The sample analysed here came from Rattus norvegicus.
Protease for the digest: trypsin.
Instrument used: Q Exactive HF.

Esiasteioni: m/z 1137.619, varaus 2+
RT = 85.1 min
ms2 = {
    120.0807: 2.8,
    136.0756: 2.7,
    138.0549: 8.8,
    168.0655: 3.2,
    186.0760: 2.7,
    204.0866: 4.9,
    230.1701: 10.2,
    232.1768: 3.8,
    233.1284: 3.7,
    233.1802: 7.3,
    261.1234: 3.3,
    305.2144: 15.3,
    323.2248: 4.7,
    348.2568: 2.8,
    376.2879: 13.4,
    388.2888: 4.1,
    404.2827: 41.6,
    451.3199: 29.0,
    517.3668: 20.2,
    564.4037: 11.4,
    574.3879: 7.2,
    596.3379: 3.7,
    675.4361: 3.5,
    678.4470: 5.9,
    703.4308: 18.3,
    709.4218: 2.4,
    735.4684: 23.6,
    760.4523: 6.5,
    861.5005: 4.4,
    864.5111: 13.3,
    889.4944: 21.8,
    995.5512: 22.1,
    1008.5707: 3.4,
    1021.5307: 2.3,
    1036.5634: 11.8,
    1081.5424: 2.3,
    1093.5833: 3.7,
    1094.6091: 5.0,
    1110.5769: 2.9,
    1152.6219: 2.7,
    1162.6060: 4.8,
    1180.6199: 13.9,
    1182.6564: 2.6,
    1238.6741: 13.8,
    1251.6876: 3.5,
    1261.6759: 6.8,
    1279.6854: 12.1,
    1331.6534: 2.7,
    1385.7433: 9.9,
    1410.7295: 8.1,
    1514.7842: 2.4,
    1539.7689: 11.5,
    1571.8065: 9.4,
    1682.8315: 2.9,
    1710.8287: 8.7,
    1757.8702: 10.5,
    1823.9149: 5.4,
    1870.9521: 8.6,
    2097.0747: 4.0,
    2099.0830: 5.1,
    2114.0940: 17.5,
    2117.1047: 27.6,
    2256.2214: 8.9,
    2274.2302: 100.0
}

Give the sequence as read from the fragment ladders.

The precursor appears at m/z 1137.619 with charge 2+; its neutral mass is 2273.223 Da.

For the y series, read from the C-terminus and start from water plus a proton (19.018):
y1 451.3199: +432.3021 = K(+304.21)
y2 564.4037: +113.0838 = L/I
y3 678.4470: +114.0433 = N
y4 735.4684: +57.0214 = G
y5 864.5111: +129.0427 = E
y6 995.5512: +131.0401 = M
y(n) 1238.6741: +243.1229 = tentatively R + S, order unknown
y(n) 1385.7433: +147.0692 = F
y(n) 1514.7842: +129.0409 = E
y(n) 1571.8065: +57.0223 = G
y(n) 1757.8702: +186.0637 = tentatively W, or A + D, or E + G, order unknown
y(n) 1870.9521: +113.0819 = L/I
End of the y ladder to MH+: 403.28 = V with the terminal +304.21

Stepping through the b ions from the N-terminus, beginning from a proton (1.007):
b1 404.2827: +403.2754 = V with the terminal +304.21
b2 517.3668: +113.0841 = L/I
b3 574.3879: +57.0211 = G
b4 703.4308: +129.0429 = E
b5 760.4523: +57.0215 = G
b6 889.4944: +129.0421 = E
b7 1036.5634: +147.0690 = F
b8 1093.5833: +57.0199 = G
b9 1180.6199: +87.0366 = S
b10 1279.6854: +99.0655 = V
b11 1410.7295: +131.0441 = M
b12 1539.7689: +129.0394 = E
b14 1710.8287: +171.0598 = tentatively G + N, order unknown
b15 1823.9149: +113.0862 = L/I
The gap from the last b ion to the whole peptide (MH+, less water) is 432.31, which corresponds to K(+304.21)

So the match is [TMTpro]-VLGEGEFGSVMEGNLK[TMTpro], and its mass works out to 2273.222 Da. The steps do not tell L from I, so the letters chosen there are not shown by the ladders.

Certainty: 99%
Ions assigned:
120.0807	immonium F
305.2144	whole tag
376.2879	a1
404.2827	b1
451.3199	y1
517.3668	b2
564.4037	y2
574.3879	b3
675.4361	a4
678.4470	y3
703.4308	b4
735.4684	y4
760.4523	b5
861.5005	a6
864.5111	y5
889.4944	b6
995.5512	y6
1008.5707	a7
1036.5634	b7
1093.5833	b8
1152.6219	a9
1162.6060	b9-18
1180.6199	b9
1238.6741	y9
1251.6876	a10
1261.6759	b10-18
1279.6854	b10
1385.7433	y10
1410.7295	b11
1514.7842	y11
1539.7689	b12
1571.8065	y12
1682.8315	y13-18
1710.8287	b14
1757.8702	y14
1823.9149	b15
1870.9521	y15
2274.2302	p